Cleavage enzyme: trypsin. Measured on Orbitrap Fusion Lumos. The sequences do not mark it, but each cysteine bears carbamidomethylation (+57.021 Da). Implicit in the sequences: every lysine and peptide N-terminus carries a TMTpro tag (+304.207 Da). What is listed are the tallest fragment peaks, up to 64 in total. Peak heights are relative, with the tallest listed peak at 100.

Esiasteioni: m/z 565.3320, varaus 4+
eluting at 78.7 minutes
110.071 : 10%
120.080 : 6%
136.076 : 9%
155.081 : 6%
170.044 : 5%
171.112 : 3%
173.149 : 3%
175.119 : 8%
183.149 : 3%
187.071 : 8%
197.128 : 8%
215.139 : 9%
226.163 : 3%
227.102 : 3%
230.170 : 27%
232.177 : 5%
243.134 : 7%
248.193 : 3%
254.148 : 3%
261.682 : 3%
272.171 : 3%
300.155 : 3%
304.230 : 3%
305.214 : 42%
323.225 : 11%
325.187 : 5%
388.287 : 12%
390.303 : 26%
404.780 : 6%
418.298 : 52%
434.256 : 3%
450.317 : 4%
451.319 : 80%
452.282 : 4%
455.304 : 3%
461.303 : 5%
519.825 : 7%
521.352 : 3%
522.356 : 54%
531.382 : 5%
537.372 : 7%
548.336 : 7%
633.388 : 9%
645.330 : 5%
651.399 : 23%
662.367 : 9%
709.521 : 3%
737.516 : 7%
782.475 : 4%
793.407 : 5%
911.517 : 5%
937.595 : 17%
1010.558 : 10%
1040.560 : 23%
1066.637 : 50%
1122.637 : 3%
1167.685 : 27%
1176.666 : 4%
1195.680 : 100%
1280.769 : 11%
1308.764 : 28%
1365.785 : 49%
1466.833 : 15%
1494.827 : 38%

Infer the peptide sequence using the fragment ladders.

The precursor sits at m/z 565.3320 with charge 4+, so the neutral mass is 2257.299 Da.

The y-ion series, read from the C-terminus, with a start of 19.018 (water plus a proton):
y1 451.319: +432.301 = K(+304.21)
y2 522.356: +71.037 = A
y3 651.399: +129.043 = E
From: last y ion; to: whole peptide (MH+); difference: 1606.91 = a gap of unknown composition

The b series is read from the N-terminus and starts from a proton (1.007):
b1 737.516: +736.509 = K(+304.21) with the terminal +304.21
b3 937.595: +200.079 = maybe A + E; order not shown
b4 1066.637: +129.042 = E
b5 1195.680: +129.043 = E
b6 1308.764: +113.084 = L/I
b7 1365.785: +57.021 = G
b8 1494.827: +129.042 = E

From b 1494.827, y 651.399 and the neutral mass: 113.09 = L/I

Together the steps give K(200.079 Da)EELGELEAK, with each open stretch written as its mass. L is written for L/I.

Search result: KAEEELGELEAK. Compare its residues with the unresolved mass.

AE weighs 200.080, for the gap of 200.079.
The whole peptide comes to 2257.299 Da, against 2257.299 measured.

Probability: 0.99
Peak labels: 171.112 [int(LG)], 187.071 [int(GE)], 215.139 [int(EL-CO)], 226.163 [y1++], 243.134 [int(EL)], 261.682 [y2++], 300.155 [int(ELG)], 305.214 [tag ion], 404.780 [b2++], 451.319 [y1], 522.356 [y2], 633.388 [y3-H2O], 651.399 [y3], 709.521 [a1], 737.516 [b1], 937.595 [b3], 1066.637 [b4], 1167.685 [a5], 1195.680 [b5], 1280.769 [a6], 1308.764 [b6], 1365.785 [b7], 1466.833 [a8], 1494.827 [b8]